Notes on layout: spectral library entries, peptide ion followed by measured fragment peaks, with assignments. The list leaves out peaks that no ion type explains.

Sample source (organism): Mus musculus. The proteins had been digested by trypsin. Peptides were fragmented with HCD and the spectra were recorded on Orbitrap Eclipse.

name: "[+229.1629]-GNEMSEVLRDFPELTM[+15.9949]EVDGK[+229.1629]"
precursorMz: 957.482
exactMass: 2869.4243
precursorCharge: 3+
MZ: [120.0808, 230.1699, 287.1915, 340.1859, 376.2753, 401.2343, 433.2966, 502.2813, 530.2762, 548.3230, 623.3261, 647.3916, 661.3161, 680.8384, 748.3480, 776.4323, 849.3960, 859.4698, 867.4180, 877.3898, 936.1455, 960.5121, 976.4572, 1073.5981, 1089.5370, 1343.6409, 1344.6428]
abundance: [13, 100, 6, 4, 26, 4, 54, 8, 14, 14, 5, 8, 9, 11, 6, 5, 5, 6, 8, 23, 4, 6, 13, 4, 5, 7, 8]
ann: ["F immonium", "tag ion", "b1", "int(PEL)", "y1", "b2", "y2", "a3", "b3", "y3", "b9++", "y4", "b4", "b10++", "b5", "y5", "a6", "y6-CH4SO", "b13++", "b6", "p-CH4SO+++", "y7-CH4SO", "b7", "y8-CH4SO", "b8", "b10-NH3", "b10-NH3 isotope"]
ID confidence: 99%

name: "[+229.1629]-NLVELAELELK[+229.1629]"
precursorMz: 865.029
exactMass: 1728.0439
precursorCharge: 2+
MZ: [230.1700, 314.1704, 316.2181, 344.2130, 376.2756, 429.3023, 457.2969, 489.3596, 528.3703, 556.3652, 618.4006, 657.4129, 685.4073, 731.4818, 798.4910, 869.5274, 931.5647, 998.5682, 1044.6469, 1111.6531, 1173.6945, 1240.7003]
abundance: [100, 4, 4, 23, 32, 12, 21, 11, 5, 14, 7, 4, 22, 3, 11, 5, 7, 13, 4, 4, 5, 6]
ann: ["tag ion", "int(ELA)", "a1", "b1", "y1", "a2", "b2", "y2", "a3", "b3", "y3", "a4", "b4", "y4", "b5", "b6", "y6", "b7", "y7", "b8", "y8", "b9"]
ID confidence: 99%

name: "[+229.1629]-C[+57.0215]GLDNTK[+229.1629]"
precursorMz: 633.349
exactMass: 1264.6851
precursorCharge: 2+
MZ: [230.1700, 359.2489, 362.2059, 376.2757, 390.2007, 419.2272, 447.2221, 477.3232, 532.3114, 560.3059, 574.3394, 591.3660, 675.3328, 706.3925, 789.3754, 862.4294, 876.4977, 890.4232]
abundance: [100, 1, 16, 20, 16, 2, 14, 8, 8, 6, 2, 13, 24, 5, 7, 2, 5, 2]
ann: ["tag ion", "y1-NH3", "a1", "y1", "b1", "a2", "b2", "y2", "a3", "b3", "y3-NH3", "y3", "b4", "y4", "b5", "a6", "y6", "b6"]
ID confidence: 99%